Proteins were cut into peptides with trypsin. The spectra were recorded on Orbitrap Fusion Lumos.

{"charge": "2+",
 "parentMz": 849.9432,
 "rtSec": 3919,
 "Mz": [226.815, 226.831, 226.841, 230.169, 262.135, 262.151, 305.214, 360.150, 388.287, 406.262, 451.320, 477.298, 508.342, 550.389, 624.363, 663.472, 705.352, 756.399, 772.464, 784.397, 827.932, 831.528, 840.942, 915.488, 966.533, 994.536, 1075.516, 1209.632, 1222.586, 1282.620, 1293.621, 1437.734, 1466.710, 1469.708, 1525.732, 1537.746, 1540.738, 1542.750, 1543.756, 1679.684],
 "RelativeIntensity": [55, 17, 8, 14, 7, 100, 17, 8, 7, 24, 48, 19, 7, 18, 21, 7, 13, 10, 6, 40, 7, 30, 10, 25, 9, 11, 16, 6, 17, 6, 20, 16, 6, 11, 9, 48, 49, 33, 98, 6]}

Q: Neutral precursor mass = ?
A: 1697.872 Da; that is (m/z − 1.00728) times 2.

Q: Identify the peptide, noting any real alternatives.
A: [TMTpro]-TAFC[Carbamidomethyl]PISQIDSR
Confidence: 0.99

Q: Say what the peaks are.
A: 262.151 is y(2) | 305.214 is cleaved tag | 360.150 is y(3)-NH3 | 406.262 is b(1) | 477.298 is b(2) | 624.363 is b(3) | 705.352 is y(6) | 756.399 is a(4) | 784.397 is b(4) | 840.942 is precursor-H2O++ | 915.488 is y(8) | 966.533 is a(6) | 994.536 is b(6) | 1075.516 is y(9) | 1209.632 is b(8) | 1222.586 is y(10) | 1293.621 is y(11) | 1437.734 is b(10)

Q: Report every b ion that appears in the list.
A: b1, b2, b3, b4, b6, b8 and b10.

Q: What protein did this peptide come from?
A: 30S ribosomal protein S1 (B9G79_12765, A0A1Z3NA98), residues 142 to 153.